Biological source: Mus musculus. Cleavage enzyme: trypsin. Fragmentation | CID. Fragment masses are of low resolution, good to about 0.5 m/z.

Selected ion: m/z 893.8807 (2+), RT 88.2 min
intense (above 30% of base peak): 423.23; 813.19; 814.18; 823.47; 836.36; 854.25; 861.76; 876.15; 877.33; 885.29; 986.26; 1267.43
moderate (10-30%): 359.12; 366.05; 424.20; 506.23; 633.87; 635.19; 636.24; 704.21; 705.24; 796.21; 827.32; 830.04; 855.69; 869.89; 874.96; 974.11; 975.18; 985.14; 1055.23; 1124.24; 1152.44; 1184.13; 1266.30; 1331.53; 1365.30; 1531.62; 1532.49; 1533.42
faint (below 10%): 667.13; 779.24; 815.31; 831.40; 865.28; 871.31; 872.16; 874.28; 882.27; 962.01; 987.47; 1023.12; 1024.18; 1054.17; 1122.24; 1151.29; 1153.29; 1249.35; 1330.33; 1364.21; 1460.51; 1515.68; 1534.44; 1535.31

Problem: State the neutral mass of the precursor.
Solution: 1785.747 Da; that is (m/z − 1.00728) times 2.

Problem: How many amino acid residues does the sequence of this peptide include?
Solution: A total of 12 residues.

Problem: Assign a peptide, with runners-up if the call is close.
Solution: [TMT6plex]-EFES[Phospho]GDFQDFTR
Probability correct: 99%

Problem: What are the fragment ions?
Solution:
876.15,b6-H3PO4
813.19,y6
423.23,y3
704.21,b4-H3PO4
359.12,b1
635.19,b3
796.21,y6-NH3
1266.30,b9-H3PO4
424.20,y3 13C
974.11,b6
985.14,y8
506.23,b2
1152.44,y9
636.24,b3 13C
1153.29,y9 13C
1054.17,y9-H3PO4
831.40,a5
1151.29,b8-H3PO4
1249.35,b8
1330.33,y11-H3PO4
1364.21,b9

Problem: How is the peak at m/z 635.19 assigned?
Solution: m/z: 635.19 | Ion: b3 | Description: the first 3 residues (EFE), charge 1+

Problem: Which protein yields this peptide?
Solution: Synergin gamma (Synrg, Q5SV85), residues 971 to 982.